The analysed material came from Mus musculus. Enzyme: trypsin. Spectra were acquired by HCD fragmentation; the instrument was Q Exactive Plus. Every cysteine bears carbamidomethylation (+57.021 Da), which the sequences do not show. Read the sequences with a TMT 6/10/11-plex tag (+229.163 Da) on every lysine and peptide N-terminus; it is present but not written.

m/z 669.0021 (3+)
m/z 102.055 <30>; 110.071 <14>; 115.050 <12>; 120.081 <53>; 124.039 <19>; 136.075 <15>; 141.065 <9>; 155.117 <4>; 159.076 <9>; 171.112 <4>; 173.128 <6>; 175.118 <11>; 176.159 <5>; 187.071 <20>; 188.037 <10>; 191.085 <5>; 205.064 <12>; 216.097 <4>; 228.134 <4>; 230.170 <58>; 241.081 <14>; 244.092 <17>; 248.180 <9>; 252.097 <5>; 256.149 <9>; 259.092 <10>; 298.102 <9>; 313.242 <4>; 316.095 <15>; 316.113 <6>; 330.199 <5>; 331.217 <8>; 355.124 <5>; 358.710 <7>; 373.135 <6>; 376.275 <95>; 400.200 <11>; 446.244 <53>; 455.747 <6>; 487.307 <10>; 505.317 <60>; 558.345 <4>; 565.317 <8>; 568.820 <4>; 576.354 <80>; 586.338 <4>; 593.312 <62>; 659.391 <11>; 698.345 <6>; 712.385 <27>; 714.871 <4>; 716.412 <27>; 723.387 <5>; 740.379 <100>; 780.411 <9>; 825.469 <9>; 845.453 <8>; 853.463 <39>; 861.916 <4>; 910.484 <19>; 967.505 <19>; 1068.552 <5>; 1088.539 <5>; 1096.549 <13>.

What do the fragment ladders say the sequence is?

Precursor neutral mass is 2003.984 Da (m/z 669.0021, charge state 3+).

y ladder from the C-terminus, baseline water + proton = 19.018:
y1 376.275: +357.257 = K(+229.16)
y2 505.317: +129.042 = E
y3 576.354: +71.037 = A
y4 723.387: +147.033 = M(+15.99)
y5 780.411: +57.024 = G
From the end of the y ladder to the whole peptide (MH+): 1224.58 = an unread stretch

Beginning at a proton (1.007), read the b ions from the N-terminus:
b1 331.217: +330.210 = T with the terminal +229.16
b2 446.244: +115.027 = D
b3 593.312: +147.068 = F
b4 740.379: +147.067 = F
b5 853.463: +113.084 = L/I
b6 910.484: +57.021 = G
b7 967.505: +57.021 = G
b8 1096.549: +129.044 = E

The complement of y 780.411 lies 129.04 from b 1096.549: E

matched_peptide = TDFFIGGEEGM[+15.9949]AEK; calculated_mass = 2003.992 Da. The mass differences alone cannot distinguish L from I.

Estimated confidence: high
Identified fragments:
740.38  b4
376.28  y1
576.35  y3
593.31  b3
505.32  y2
230.17  whole tag
446.24  b2
120.08  Imm-F
853.46  b5
102.06  Imm-E
712.39  a4
716.41  y5-CH4SO
187.07  internal GE
910.48  b6
967.51  b7
244.09  internal GGE
241.08  internal EE-H2O
1096.55  b8
205.06  internal GM[+15.9949]
115.05  internal GG
659.39  y4-CH4SO
487.31  y2-H2O
259.09  internal EE
780.41  y5
298.10  internal GEE-H2O
159.08  internal GE-CO
825.47  a5
845.45  y6-CH4SO
565.32  a3
331.22  b1
316.11  internal GEE
373.14  internal GGEE
1068.55  a8
1088.54  y9-CH4SO
723.39  y4
171.11  internal IG
228.13  internal IGG
558.35  y3-H2O